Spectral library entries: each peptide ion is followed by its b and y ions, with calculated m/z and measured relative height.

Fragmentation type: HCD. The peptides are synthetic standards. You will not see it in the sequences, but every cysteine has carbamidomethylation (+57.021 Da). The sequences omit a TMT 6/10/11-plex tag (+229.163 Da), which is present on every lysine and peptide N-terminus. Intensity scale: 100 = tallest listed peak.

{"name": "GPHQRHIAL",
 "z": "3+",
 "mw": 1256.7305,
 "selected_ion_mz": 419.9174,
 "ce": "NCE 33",
 "productMz": [132.102,203.139,287.192,325.185,384.244,403.235,471.765,521.303,528.307,563.825,609.383,737.442,805.463],
 "y": [12,7,7,2,5,32,100,3,17,7,2,6,3],
 "label": ["y1","y2","b1","b4(2+)","b2","b5(2+)","b6(2+)","b3","b7(2+)","b8(2+)","y5","y6","b5"]}

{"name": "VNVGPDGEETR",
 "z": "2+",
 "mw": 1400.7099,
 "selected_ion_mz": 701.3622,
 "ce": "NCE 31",
 "productMz": [175.119,276.167,329.239,405.209,443.282,542.350,591.273,599.371,803.353,811.451,860.374,868.473,959.443,997.515,1073.486,1126.558,1227.605],
 "y": [13,53,29,13,20,27,100,16,8,81,26,4,10,19,35,37,8],
 "label": ["y1","y2","b1","y3","b2","b3","y5","b4","y7","b6","y8","b7","y9","b8","y10","b9","b10"]}

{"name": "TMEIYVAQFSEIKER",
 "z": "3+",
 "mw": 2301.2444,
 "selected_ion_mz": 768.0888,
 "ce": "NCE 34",
 "productMz": [175.119,331.218,387.755,591.301,704.385,867.448],
 "y": [100,33,33,33,67,67],
 "label": ["y1","b1","y4(2+)","b3","b4","b5"]}